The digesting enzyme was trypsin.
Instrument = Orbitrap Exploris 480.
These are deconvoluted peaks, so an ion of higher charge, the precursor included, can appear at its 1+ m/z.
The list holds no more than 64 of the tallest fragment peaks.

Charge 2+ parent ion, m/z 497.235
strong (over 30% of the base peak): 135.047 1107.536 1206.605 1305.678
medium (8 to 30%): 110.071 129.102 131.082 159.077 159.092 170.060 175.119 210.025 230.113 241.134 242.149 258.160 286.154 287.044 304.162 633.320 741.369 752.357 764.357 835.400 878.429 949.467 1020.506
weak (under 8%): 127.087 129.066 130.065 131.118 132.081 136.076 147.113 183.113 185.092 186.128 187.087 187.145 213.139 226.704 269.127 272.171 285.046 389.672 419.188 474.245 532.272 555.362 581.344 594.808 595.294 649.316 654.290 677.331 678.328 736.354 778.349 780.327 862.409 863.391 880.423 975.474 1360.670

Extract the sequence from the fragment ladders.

For the precursor at m/z 497.235 in charge state 2+, the neutral mass is 992.455 Da.

y series from the C-terminal end, starting value H2O + H+ (19.018):
y1 175.119: +156.101 = R
y2 304.162: +129.043 = E
y3 419.188: +115.026 = possibly D
y4 532.272: +113.084 = L/I
y5 633.320: +101.048 = T
y6 764.357: +131.037 = M
y7 835.400: +71.043 = A
Delta mass, final y ion to intact peptide (MH+): 158.06 = a gap consistent with A + S, or G + T

The b series goes from the N-terminus, and its starting value is a proton (1.007):
b2 159.077: +158.070 = a gap consistent with A + S, or G + T
b3 230.113: +71.036 = A

So far the sequence reads <gap 158.070>AMTL<gap 115.026>ER, with masses in place of the unread parts. L = Leu or Ile.

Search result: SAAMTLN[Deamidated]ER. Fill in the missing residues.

- SA: calculated 158.069, observed 158.070
- N[Deamidated]: calculated 115.027, observed 115.026
Whole peptide: calculated 992.460 Da, measured 992.455.

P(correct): 99%
Identified fragments: [(131.08, "a2"), (159.08, "b2"), (175.12, "y1"), (230.11, "b3"), (286.15, "y2-H2O"), (304.16, "y2"), (419.19, "y3"), (532.27, "y4"), (633.32, "y5"), (764.36, "y6"), (835.40, "y7")]